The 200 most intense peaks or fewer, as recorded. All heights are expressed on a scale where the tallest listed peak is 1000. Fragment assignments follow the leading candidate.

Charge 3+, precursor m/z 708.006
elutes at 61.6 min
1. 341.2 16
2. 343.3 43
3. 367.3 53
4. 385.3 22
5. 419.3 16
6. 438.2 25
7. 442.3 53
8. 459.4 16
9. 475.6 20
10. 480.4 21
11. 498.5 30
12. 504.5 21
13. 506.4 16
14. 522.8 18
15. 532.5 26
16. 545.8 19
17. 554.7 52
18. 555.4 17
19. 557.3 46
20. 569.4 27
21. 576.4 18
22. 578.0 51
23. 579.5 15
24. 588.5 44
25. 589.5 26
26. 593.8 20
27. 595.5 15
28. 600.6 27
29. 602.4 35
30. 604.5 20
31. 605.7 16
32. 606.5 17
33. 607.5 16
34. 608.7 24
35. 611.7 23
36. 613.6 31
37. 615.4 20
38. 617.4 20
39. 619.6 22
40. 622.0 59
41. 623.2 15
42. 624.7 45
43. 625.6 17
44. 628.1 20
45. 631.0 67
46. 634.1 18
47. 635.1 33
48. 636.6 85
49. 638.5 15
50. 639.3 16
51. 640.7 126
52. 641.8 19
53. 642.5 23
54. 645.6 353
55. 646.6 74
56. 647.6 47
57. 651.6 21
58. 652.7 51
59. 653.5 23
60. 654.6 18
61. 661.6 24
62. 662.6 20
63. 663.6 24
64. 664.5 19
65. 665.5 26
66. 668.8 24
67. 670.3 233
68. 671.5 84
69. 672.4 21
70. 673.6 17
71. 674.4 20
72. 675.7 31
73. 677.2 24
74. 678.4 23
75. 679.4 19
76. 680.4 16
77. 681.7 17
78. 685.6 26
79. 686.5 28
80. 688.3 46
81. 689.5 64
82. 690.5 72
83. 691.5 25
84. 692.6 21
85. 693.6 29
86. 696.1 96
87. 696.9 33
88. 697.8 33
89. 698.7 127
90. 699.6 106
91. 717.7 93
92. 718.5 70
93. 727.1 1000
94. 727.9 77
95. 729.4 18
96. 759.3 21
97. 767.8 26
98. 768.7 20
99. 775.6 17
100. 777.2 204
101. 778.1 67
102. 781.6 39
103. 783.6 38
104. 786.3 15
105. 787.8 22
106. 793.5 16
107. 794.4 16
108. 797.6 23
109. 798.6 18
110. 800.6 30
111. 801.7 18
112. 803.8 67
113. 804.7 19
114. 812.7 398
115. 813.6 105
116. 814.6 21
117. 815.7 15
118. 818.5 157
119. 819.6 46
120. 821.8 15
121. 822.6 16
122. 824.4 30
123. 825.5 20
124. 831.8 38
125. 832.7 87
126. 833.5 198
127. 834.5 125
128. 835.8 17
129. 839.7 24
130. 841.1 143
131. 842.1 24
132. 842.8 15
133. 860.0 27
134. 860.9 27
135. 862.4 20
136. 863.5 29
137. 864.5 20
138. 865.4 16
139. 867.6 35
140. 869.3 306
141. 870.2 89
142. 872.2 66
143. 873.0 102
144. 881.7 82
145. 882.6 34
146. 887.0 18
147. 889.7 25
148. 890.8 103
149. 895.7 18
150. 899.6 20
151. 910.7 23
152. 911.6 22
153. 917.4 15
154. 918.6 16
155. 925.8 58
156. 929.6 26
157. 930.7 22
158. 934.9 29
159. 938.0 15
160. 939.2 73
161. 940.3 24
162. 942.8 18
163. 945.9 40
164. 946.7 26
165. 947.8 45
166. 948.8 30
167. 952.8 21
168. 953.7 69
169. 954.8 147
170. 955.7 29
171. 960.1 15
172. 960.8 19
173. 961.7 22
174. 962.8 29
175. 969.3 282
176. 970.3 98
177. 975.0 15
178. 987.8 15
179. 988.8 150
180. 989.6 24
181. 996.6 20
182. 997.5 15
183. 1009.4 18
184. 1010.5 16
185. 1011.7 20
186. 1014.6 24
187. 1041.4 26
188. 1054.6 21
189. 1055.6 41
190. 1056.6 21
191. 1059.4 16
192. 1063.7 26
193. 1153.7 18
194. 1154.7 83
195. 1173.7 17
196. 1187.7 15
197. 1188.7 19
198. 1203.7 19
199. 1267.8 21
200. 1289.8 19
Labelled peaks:
  727.1 y12++
  645.6 y11++
  670.3 b6
  833.5 b7
  818.5 y7
  988.8 b17++
  954.8 y16++
  841.1 y14++
  834.5 b7 isotope
  890.8 y15++
  636.6 y11-H2O++
  881.7 y15-H2O++
  819.6 y7 isotope
  557.3 b5
  343.3 b3
  1063.7 y9
Peptide candidates:
- DVQVDIYPENMTEENVVK: 0.99
Formula: C91H144N22O34S | Monoisotopic mass: 2120.9936 Da | Explained intensity: 30% | Cleavages seen: 9 of 17 | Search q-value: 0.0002 | Neutral mass: 2120.996 Da

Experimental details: The sample was taken from Clostridioides difficile 630. Sample details: strain: 630Δerm; material: cells; extract: cytosolic protein fraction; medium: brain heart infusion (BHI) complex medium; time: late exponential phase; internal standard: 15N-labelled cells grown on 15N-CDCM. The peptides result from digestion with trypsin. Acquisition: CID on LTQ Orbitrap Velos. MS2 resolution: low (0.5 m/z tolerance).